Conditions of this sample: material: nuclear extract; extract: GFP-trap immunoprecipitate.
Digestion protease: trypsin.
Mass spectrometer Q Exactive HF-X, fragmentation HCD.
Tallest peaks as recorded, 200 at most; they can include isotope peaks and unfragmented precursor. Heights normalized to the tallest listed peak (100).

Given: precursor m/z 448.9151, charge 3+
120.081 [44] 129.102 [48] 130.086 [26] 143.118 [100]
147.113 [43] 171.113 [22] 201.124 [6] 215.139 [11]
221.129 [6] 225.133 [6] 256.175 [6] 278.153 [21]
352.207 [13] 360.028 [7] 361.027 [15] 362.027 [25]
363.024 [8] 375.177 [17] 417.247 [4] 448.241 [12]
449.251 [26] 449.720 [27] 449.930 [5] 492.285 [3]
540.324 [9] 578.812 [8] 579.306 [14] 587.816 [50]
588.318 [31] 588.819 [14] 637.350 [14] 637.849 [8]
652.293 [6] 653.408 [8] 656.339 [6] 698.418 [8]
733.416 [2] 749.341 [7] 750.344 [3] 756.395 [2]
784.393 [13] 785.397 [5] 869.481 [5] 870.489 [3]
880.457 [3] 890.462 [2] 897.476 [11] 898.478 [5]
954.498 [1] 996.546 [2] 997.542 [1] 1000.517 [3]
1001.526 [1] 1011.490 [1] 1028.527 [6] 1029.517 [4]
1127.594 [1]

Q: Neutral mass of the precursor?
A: Evaluating 3 × (m/z − 1.00728) gives 1343.723 Da.

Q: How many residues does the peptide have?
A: 11 residues long.

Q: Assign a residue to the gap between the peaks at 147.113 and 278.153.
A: gap=131.040; residue=methionine (M); residue mass=131.040

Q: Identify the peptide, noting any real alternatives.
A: AVQRLEEQLMK 99%

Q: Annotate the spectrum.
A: 129.102 y1-18, 130.086 y1-17, 143.118 a2, 147.113 y1, 171.113 b2, 278.153 y2, 578.812 y9-18^2, 579.306 y9-17^2, 587.816 y9^2, 588.318 y9^2 M+1, 588.819 y9^2 M+2, 637.350 y10^2, 637.849 y10^2 M+1, 890.462 y7, 954.498 b8

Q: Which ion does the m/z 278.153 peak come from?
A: The ion y2 gives the peak at m/z 278.153; it corresponds to the last 2 residues (MK), charge 1+.

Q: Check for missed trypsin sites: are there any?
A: 1, on the C-terminal side of R4.

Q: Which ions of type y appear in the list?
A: y1, y2, y7, y9 and y10.